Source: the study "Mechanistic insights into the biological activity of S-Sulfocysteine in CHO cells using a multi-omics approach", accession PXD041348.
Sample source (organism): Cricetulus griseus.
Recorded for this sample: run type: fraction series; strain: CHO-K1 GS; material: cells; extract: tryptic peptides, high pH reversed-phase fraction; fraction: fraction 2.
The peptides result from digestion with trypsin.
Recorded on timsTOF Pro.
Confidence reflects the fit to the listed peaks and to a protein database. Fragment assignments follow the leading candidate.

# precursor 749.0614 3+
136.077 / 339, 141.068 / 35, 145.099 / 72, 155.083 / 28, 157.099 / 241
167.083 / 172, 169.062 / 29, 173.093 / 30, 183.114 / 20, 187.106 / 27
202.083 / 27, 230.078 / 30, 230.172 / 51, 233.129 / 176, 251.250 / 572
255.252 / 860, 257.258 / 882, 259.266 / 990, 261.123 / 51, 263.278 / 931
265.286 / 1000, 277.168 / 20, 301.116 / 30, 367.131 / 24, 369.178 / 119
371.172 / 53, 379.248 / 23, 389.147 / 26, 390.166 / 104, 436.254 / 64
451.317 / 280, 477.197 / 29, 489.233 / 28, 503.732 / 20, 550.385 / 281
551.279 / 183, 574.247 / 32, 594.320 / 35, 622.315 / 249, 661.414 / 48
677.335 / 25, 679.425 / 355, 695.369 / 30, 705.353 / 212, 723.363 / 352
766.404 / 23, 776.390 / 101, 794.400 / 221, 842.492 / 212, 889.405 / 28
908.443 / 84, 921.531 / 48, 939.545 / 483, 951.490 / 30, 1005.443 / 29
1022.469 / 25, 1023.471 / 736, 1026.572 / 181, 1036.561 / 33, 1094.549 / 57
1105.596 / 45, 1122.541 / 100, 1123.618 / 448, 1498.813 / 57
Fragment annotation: 451.317 y1 +K[TMTpro], 550.385 y2 +V, 679.425 y3 +E, 842.492 y4 +Y, 939.545 y5 +P, 1026.572 y6 +S, 1123.618 y7 +P, 436.254 b1 +[TMTpro]-M, 551.279 b2 +D, 622.315 b3 +A, 723.363 b4 +T, 794.400 b5 +A, 908.443 b6 +N, 1023.471 b7 +D, 1122.541 b8 +V, 661.414 y3-H2O, 921.531 y5-H2O, 705.353 b4-H2O, 776.390 b5-H2O, 594.320 a3, 695.369 a4, 766.404 a5, 1094.549 a8, 173.093 internal-AT, 202.083 internal-ND-CO, 230.078 internal-ND, 233.129 internal-PY-CO, 261.123 internal-PY, 390.166 internal-PYE, 477.197 internal-SPYE, 489.233 internal-PYEV, 574.247 internal-PSPYE, 136.077 immonium Y
Match: [TMTpro]-MDATANDVPSPYEVK[TMTpro] (high)
Mods: a TMTpro tag on the N-terminus and a TMTpro tag on K15 | Molecular formula: C86[13C]14H159N19[15N]4O32S | Calculated mass: 2244.1593 Da | Bonds covered: 14 of 14 | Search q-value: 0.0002 | Precursor neutral mass: 2244.162 Da | Residues whose order the peaks leave open: none